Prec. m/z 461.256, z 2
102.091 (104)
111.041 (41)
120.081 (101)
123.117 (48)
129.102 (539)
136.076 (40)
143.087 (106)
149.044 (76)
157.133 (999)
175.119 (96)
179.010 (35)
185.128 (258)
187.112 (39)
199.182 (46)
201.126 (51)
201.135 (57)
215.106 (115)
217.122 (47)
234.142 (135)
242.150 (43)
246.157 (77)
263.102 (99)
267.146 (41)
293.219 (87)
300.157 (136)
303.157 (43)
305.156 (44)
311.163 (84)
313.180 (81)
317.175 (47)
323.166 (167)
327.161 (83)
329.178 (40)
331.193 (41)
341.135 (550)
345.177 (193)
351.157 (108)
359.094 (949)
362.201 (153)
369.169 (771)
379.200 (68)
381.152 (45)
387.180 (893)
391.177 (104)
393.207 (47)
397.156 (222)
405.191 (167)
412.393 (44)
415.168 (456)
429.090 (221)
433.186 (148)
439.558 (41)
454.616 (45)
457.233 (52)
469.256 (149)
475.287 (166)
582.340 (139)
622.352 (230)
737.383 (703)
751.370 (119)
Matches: {"ALDFLQSK": "almost certain"}
Theoretical neutral mass: 920.4967 Da
Backbone bonds with an ion: 5 of 7
Precursor neutral mass: 920.497 Da
Residues whose order the peaks leave open: A1-L2, S7-K8
Assignments:
* 120.081 = imm. F
* 129.102 = y1-H2O
* 157.133 = a2
* 185.128 = b2
* 217.122 = y2-NH3
* 234.142 = y2
* 300.157 = b3
* 329.178 = internal LQS
* 345.177 = y3-NH3
* 362.201 = y3
* 475.287 = y4
* 622.352 = y5
* 737.383 = y6

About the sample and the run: Cleavage enzyme: trypsin.